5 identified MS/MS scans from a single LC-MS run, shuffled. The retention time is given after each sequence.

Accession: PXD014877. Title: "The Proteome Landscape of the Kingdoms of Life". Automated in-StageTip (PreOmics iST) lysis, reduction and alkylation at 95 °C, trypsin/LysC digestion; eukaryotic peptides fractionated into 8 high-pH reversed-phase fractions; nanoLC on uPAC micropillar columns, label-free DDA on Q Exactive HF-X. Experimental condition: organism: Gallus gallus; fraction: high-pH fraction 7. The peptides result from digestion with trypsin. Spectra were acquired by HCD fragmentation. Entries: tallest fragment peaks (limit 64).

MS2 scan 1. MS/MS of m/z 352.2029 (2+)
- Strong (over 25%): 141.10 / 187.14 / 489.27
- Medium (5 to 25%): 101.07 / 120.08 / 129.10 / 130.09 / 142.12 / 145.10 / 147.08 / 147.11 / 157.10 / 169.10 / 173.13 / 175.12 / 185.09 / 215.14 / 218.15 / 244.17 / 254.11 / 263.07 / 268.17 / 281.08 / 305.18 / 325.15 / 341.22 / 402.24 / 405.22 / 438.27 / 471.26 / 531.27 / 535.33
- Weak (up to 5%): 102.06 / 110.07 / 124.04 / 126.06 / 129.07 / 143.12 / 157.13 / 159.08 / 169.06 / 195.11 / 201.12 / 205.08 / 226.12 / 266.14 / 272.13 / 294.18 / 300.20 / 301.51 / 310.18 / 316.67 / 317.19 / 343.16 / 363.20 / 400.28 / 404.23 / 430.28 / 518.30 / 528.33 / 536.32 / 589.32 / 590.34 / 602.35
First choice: TISPSAK
ID confidence: high
Peak labels: 129.10 [y1-H2O], 130.09 [y1-NH3], 147.11 [y1], 187.14 [a2], 201.12 [y2-NH3], 215.14 [b2], 218.15 [y2], 254.11 [int. SPS-H2O], 272.13 [int. SPS], 305.18 [y3], 343.16 [int. SPSA], 402.24 [y4], 471.26 [y5-H2O], 489.27 [y5], 602.35 [y6]
RT (min): 24.2

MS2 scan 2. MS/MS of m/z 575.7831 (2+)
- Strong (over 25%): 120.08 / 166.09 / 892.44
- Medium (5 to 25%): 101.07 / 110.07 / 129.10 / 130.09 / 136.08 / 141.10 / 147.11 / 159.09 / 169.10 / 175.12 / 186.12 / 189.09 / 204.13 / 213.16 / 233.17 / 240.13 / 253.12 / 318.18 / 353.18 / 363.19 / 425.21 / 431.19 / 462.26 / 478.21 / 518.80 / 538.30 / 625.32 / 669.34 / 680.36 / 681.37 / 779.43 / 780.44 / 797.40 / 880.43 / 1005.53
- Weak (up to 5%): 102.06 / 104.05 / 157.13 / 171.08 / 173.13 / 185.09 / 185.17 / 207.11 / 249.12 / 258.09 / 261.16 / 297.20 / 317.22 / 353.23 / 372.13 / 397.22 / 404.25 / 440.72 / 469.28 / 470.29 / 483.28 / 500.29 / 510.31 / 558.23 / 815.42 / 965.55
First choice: SSLHLMQTSF
ID confidence: high
Peak labels: 101.07 [immonium Q], 104.05 [immonium M], 110.07 [immonium H], 120.08 [immonium F], 166.09 [y1], 253.12 [y2], 397.22 [a4], 425.21 [b4], 440.72 [b8-H2O 2+], 538.30 [b5], 669.34 [b6], 797.40 [b7], 880.43 [b8-H2O]
RT (min): 120.8

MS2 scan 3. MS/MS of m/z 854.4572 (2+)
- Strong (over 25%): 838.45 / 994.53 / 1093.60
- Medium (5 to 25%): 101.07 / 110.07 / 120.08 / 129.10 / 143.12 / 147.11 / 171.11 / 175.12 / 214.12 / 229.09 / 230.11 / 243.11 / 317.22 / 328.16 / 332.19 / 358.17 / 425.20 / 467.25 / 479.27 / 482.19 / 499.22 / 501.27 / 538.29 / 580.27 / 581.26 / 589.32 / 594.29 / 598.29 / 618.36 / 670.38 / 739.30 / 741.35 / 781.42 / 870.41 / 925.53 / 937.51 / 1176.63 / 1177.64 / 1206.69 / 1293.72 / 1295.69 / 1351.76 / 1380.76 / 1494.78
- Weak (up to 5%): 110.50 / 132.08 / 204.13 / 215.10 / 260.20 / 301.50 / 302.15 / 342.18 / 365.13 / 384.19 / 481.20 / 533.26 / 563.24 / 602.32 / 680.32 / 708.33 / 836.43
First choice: VNNSSLVGVGYTQTLR
ID confidence: high
Peak labels: 101.07 [immonium Q], 175.12 [y1], 214.12 [b2], 229.09 [int. NN], 230.11 [int. TQ], 328.16 [b3], 598.29 [b6-NH3], 618.36 [y5], 781.42 [y6], 838.45 [y7], 937.51 [y8], 994.53 [y9], 1093.60 [y10], 1206.69 [y11], 1293.72 [y12], 1380.76 [y13], 1494.78 [y14]
RT (min): 111.5

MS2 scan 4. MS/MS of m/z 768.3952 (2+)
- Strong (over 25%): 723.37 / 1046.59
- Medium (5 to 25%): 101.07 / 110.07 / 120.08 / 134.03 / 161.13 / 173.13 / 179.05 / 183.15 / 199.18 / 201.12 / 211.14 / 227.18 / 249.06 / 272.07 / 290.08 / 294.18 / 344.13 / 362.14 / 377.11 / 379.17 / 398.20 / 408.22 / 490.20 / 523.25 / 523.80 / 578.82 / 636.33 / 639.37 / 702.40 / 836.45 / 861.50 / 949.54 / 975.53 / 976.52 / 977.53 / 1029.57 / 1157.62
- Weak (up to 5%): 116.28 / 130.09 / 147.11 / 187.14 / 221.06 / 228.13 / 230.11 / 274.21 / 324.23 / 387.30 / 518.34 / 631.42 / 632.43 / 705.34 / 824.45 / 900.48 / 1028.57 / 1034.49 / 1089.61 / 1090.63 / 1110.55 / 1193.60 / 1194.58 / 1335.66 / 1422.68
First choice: LSC[Carbamidomethyl]Q[Deamidated]PLLSLDNFK
ID confidence: high
Peak labels: 120.08 [immonium F], 130.09 [y1-NH3], 147.11 [y1], 173.13 [a2], 183.15 [int. PL-CO], 199.18 [int. LL-CO], 201.12 [b2], 211.14 [int. PL], 227.18 [int. LL], 290.08 [int. C[Carbamidomethyl]Q[Deamidated]], 294.18 [y2], 324.23 [int. PLL], 377.11 [int. SC[Carbamidomethyl]Q[Deamidated]], 408.22 [y3], 490.20 [b4], 523.25 [y4], 523.80 [y9 2+], 636.33 [y5], 639.37 [int. PLLSLD], 723.37 [y6], 836.45 [y7], 949.54 [y8], 1029.57 [y9-NH3], 1046.59 [y9], 1110.55 [b10-H2O], 1157.62 [y10-H2O], 1335.66 [y11]
RT (min): 165.2

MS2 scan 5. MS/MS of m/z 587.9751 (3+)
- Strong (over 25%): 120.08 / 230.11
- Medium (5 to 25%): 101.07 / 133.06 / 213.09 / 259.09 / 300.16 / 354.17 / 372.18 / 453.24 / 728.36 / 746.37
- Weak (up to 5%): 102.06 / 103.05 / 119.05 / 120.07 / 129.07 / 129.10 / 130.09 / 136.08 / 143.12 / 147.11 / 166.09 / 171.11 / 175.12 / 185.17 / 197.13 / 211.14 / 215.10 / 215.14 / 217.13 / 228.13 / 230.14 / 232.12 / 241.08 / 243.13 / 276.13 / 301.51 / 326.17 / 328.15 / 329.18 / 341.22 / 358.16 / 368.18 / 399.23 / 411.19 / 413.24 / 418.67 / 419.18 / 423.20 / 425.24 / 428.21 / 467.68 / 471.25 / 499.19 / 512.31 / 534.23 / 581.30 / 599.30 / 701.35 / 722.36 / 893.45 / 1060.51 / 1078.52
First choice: EEIVQFFQGLEIVPN
ID confidence: high
Peak labels: 101.07 [immonium Q], 102.06 [a1], 120.08 [immonium F], 133.06 [y1], 143.12 [int. GL-CO], 171.11 [int. GL], 197.13 [int. VP], 213.09 [y2-NH3], 215.14 [int. EI-CO], 228.13 [int. VQ], 230.11 [y2], 241.08 [b2-H2O], 243.13 [int. EI], 259.09 [b2], 276.13 [int. QF], 300.16 [int. GLE], 329.18 [y3], 341.22 [int. IVQ], 354.17 [b3-H2O], 372.18 [b3], 413.24 [int. GLEI], 423.20 [int. QFF], 425.24 [y4-NH3], 428.21 [int. QGLE], 453.24 [b4-H2O], 471.25 [b4], 581.30 [b5-H2O], 599.30 [b5], 728.36 [b6-H2O], 746.37 [b6], 893.45 [b7], 1060.51 [b9-H2O], 1078.52 [b9]
RT (min): 175.4